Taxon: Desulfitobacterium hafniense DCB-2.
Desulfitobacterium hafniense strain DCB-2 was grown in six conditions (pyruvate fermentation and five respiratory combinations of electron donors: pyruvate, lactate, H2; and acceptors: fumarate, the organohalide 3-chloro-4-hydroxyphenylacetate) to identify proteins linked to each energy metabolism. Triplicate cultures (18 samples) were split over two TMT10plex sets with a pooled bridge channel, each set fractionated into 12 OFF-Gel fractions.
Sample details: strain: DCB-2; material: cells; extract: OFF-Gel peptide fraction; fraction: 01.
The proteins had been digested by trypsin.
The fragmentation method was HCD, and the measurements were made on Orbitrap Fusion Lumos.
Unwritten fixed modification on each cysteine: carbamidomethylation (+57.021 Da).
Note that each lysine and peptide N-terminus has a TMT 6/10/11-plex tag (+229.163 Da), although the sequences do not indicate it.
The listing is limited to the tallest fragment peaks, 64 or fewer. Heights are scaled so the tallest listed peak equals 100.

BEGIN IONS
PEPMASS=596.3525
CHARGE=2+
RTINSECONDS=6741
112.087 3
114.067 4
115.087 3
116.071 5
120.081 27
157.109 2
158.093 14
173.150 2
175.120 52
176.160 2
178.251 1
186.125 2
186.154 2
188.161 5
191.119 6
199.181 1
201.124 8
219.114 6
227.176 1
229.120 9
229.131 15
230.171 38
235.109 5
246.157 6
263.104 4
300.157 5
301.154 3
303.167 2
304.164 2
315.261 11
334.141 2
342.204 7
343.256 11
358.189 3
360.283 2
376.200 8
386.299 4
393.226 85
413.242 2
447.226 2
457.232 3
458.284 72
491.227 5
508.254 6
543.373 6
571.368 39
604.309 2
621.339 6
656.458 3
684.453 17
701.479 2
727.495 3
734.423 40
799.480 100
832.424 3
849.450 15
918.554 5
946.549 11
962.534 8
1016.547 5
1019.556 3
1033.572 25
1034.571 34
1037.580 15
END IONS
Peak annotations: y1 175.120; y2 246.157; y3 393.226; y4 508.254; y5 621.339; y6 734.423; y7 849.450; b1 343.256; b2 458.284; b3 571.368; b4 684.453; b5 799.480; b6 946.549; y1-H2O 157.109; y1-NH3 158.093; y2-NH3 229.131; y3-NH3 376.200; y4-NH3 491.227; y5-NH3 604.309; y7-NH3 832.424; a1 315.261; a3 543.373; a4 656.458; a6 918.554; FA-CO internal 191.119; IL-CO internal 199.181; DI-CO internal 201.124; FA internal 219.114; IL internal 227.176; DI internal 229.120; DF-CO internal 235.109; DF internal 263.104; DFA internal 334.141; DIL internal 342.204; LDFA internal 447.226; DILD internal 457.232; immonium R-NH3 112.087; immonium F 120.081; cleaved tag 230.171
Peptide: LDILDFAR - very strong, 99%
Mods: only the fixed ones; Elemental formula: C52[13C]4H91N12[15N]O15; Error: +3.5 ppm; Explained intensity: 82%; Bonds covered: 7 of 7; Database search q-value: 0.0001; Organism: Desulfitobacterium hafniense; Stretches of unproven order: none